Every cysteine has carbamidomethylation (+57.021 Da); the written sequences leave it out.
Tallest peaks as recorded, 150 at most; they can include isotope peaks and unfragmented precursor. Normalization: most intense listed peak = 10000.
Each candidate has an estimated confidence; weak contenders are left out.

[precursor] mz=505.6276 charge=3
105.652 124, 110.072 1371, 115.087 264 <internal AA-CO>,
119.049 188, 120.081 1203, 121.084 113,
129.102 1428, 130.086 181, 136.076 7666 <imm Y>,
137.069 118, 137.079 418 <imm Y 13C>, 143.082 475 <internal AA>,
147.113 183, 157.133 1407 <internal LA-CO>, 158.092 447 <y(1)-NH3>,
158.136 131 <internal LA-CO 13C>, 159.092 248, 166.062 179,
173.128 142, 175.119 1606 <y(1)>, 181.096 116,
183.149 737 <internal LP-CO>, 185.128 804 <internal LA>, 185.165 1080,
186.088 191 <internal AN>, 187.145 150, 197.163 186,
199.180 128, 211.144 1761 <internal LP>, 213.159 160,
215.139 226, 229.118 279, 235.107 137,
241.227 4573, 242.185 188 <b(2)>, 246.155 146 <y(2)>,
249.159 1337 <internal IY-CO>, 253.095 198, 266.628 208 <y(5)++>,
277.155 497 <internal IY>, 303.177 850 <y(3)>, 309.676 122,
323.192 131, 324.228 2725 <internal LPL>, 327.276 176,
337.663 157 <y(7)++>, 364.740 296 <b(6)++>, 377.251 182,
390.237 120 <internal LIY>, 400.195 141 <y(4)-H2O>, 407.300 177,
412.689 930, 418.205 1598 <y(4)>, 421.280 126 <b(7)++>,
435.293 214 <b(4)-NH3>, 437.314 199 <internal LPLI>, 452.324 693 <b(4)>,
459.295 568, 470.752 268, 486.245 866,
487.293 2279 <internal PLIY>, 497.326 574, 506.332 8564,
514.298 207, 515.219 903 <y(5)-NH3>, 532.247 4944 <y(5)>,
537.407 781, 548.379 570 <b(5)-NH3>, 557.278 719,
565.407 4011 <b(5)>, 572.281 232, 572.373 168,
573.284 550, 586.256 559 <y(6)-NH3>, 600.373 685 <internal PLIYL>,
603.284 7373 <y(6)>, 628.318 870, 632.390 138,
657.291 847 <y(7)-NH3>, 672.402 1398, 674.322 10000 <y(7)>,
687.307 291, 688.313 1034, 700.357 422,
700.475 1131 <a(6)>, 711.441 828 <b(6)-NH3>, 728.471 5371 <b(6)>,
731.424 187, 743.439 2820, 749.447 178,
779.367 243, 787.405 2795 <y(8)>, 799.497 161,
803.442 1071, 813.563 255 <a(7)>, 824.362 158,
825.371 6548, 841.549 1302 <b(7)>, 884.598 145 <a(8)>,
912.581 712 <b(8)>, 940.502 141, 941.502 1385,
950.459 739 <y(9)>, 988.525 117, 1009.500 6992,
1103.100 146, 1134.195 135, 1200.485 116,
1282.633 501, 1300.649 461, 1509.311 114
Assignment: KLPLIYLAANS[Formyl]GAR (0.90)
Modifications: formylation on S11 | Monoisotopic mass: 1513.8617 Da | Precursor mass error: -0.5 ppm | Intensity explained: 57% | Neutral mass: 1513.861 Da | Stretches of unproven order: K1-L2, P3-L4

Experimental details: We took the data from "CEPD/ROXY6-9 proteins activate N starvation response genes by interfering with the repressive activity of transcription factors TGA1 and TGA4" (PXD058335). Source species: Arabidopsis thaliana. The sample: strain: Col-0; material: root; treatment: biotin 150 µM, 1 h; extract: streptavidin pull-down of biotinylated proteins. The peptides come from proteins digested with trypsin. Instrument of acquisition: Q Exactive HF. Fragment m/z values are singly charged equivalents where a charge could be assigned, and as recorded otherwise.